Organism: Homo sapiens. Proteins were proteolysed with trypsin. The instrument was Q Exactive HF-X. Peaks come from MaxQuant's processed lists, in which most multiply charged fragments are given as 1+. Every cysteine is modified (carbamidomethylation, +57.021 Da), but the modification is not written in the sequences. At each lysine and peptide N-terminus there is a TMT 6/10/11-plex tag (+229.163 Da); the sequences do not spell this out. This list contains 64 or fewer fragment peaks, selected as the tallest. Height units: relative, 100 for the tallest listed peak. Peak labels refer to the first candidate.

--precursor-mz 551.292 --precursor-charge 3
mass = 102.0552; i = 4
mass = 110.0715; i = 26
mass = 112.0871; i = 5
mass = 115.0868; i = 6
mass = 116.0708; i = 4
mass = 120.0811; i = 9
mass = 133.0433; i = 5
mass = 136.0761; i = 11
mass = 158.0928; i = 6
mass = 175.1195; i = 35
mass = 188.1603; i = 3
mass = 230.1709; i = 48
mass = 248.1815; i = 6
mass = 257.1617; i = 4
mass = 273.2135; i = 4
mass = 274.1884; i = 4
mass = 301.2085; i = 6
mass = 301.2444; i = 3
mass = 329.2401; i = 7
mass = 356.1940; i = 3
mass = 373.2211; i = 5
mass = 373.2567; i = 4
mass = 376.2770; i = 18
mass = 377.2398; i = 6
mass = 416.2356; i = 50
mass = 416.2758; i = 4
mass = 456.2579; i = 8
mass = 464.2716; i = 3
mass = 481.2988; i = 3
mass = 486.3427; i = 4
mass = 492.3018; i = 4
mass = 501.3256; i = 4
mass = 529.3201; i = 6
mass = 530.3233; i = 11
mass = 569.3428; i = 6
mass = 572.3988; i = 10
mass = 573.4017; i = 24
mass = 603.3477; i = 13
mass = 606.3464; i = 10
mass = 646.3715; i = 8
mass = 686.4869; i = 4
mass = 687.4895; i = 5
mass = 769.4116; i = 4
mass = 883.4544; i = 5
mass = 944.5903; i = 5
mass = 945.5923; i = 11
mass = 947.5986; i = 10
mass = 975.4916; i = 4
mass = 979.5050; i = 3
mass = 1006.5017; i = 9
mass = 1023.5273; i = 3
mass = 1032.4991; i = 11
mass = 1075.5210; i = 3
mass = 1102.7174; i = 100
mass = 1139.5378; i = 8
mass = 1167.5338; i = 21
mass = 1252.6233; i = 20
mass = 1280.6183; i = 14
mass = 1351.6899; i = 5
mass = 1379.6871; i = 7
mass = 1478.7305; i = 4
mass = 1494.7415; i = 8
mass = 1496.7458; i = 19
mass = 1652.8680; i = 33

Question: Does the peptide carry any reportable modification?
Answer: No, there is none to report.

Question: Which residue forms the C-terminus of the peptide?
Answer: Arginine, written R.

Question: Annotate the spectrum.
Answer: {"y_1 +R": 175.1195, "y_2 +V": 274.1884, "y_3 +V": 373.2567, "y_4 +L": 486.3427, "y_5 +C": 646.3715, "y_8 +PCE": 1032.4991, "b_1 +F": 377.2398, "b_2 +S": 464.2716, "b_6": 1006.5017, "y_1-NH3": 158.0928, "y_2-NH3": 257.1617, "b_3-NH3": 603.3477, "immonium E": 102.0552, "immonium R-NH3": 112.0871, "immonium F": 120.0811, "immonium C(cam)": 133.0433, "cleaved tag": 230.1709}

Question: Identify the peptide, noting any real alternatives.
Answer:
1. FSRPCECLVVR (prob. 99%)

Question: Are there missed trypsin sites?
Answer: It has none.

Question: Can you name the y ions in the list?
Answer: y1, y2, y3, y4, y5 and y8.

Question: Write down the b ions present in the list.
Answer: b1, b2 and b6.

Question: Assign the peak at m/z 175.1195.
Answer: The peak at m/z 175.1195 belongs to y_1, i.e. the last residue (R), charge 1+.